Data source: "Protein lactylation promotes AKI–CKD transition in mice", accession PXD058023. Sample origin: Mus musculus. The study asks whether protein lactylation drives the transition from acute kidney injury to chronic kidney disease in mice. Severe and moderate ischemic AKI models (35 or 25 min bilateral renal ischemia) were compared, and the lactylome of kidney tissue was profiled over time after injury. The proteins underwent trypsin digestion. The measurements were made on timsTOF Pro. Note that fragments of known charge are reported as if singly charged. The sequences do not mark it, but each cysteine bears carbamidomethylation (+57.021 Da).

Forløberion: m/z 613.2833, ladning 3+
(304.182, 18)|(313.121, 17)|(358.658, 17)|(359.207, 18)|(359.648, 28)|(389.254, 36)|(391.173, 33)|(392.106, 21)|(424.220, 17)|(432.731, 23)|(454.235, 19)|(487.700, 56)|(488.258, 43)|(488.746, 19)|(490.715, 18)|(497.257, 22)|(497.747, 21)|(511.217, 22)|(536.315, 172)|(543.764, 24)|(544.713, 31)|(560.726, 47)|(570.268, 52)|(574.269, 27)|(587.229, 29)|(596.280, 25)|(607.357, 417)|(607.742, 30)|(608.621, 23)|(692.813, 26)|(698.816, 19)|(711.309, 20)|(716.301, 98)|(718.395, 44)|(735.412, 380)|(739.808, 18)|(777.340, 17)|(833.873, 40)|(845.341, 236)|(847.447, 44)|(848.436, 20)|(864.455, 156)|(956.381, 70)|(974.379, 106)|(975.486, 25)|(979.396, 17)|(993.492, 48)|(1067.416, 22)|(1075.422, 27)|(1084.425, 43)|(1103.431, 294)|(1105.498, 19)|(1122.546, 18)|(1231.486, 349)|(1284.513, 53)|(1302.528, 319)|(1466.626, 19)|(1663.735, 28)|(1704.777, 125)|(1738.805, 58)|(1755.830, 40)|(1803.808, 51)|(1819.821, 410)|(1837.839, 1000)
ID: RPAEDM(+15.99)EEEQAFK(+86.04)R, probable
Modifications: oxidation on M6 and hydroxyisobutyrylation on K13
Share of listed intensity explained: 75%
Cleavages seen: 9 of 13
Source protein: Heterogeneous nuclear ribonucleoprotein K (Hnrnpk, P61979)
Order not shown by the fragments: R1-E4, D5-M6
Labelled peaks:
  389.254 y2+
  536.315 y3+
  607.357 y4+
  304.182 y4++
  735.412 y5+
  864.455 y6+
  432.731 y6++
  993.492 y7+
  497.257 y7++
  1122.546 y8+
  692.813 y10++
  454.235 b4+
  716.301 b6+
  358.658 b6++
  845.341 b7+
  974.379 b8+
  487.700 b8++
  1103.431 b9+
  1231.486 b10+
  1302.528 b11+
  1663.735 b13+
  718.395 y5-NH3+
  847.447 y6-NH3+
  424.220 y6-NH3++
  975.486 y7-H2O+
  488.258 y7-H2O++
  488.746 y7-NH3++
  1105.498 y8-NH3+
  956.381 b8-H2O+
  607.742 b10-NH3++
  1284.513 b11-H2O+
  1837.839 prec+